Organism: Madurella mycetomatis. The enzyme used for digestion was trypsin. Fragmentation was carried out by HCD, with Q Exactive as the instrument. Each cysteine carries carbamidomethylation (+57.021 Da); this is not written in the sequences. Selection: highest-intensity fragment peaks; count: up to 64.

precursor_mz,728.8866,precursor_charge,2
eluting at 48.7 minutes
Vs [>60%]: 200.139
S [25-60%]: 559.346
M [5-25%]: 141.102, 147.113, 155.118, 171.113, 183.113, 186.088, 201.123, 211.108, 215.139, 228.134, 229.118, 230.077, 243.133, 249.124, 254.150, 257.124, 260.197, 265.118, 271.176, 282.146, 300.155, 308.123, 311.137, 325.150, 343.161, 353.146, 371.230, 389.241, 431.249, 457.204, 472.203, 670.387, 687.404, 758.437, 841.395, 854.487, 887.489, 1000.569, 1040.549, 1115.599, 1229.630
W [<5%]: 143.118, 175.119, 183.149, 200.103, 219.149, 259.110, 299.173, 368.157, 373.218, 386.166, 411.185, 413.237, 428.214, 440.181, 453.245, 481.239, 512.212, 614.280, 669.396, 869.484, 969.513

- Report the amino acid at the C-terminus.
  Lysine (K).

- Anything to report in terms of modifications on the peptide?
  No, none to report.

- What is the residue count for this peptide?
  Number of residues: 13.

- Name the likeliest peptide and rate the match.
  NINDLEAQGIELK
Reliability: 99%

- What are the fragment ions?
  [(143.118, "internal GI-CO"), (147.113, "y1"), (171.113, "internal GI"), (186.088, "internal QG"), (200.103, "internal AQ"), (200.139, "a2"), (201.123, "internal DL-CO"), (211.108, "b2-NH3"), (215.139, "internal LE-CO"), (228.134, "b2"), (229.118, "internal DL"), (230.077, "internal ND"), (243.133, "internal LE"), (257.124, "internal AQG"), (260.197, "y2"), (282.146, "internal GIE-H2O"), (299.173, "internal QGI"), (300.155, "internal GIE"), (325.150, "b3-NH3"), (343.161, "internal IND"), (371.230, "y3-H2O"), (386.166, "internal EAQG"), (389.241, "y3"), (413.237, "internal GIEL"), (428.214, "internal QGIE"), (440.181, "b4-NH3"), (457.204, "b4"), (472.203, "internal NDLE"), (559.346, "y5"), (669.396, "y6-H2O"), (687.404, "y6"), (758.437, "y7"), (887.489, "y8"), (1000.569, "y9"), (1115.599, "y10"), (1229.630, "y11")]